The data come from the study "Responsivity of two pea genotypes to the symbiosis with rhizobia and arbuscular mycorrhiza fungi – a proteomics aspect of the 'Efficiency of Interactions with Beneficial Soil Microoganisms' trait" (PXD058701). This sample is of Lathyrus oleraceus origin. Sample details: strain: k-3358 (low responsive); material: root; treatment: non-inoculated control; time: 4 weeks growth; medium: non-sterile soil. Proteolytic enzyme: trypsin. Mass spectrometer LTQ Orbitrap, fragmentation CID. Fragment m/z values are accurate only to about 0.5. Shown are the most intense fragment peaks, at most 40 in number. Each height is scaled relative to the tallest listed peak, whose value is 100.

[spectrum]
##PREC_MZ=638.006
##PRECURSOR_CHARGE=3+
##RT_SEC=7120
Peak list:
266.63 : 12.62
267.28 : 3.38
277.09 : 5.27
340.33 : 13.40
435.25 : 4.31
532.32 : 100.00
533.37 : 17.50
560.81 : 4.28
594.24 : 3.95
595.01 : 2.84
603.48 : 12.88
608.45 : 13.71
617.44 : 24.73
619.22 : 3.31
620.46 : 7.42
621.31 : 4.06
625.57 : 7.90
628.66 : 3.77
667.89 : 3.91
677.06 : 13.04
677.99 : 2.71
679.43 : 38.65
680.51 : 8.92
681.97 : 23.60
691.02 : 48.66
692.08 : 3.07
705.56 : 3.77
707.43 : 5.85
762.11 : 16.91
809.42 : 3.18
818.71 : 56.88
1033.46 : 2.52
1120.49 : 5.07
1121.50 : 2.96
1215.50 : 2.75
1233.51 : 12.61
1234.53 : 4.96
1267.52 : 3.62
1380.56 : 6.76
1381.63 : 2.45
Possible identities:
1) LYILDHYDSLFPFLR: 99%
PTMs: none; Elemental formula: C94H134N20O23; Theoretical neutral mass: 1910.9931 Da; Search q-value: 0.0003; Observed mass: 1910.996 Da
Annotated peaks: y4 532.32, y13^2+ 818.71, b11^2+ 691.02, y5 679.43, b10^2+ 617.44, b11-18^2+ 681.97, y4 13C 533.37, y12^2+ 762.11, b10-18^2+ 608.45, y5^2+ 340.33, y4^2+ 266.63, b10 1233.51, y5 13C 680.51, b11 1380.56, b2 277.09, b9 1120.49, b10 13C 1234.53, y3 435.25, b9^2+ 560.81, y11^2+ 705.56, y13-18^2+ 809.42, b9 13C 1121.50, b10-18 1215.50, b8 1033.46, b11 13C 1381.63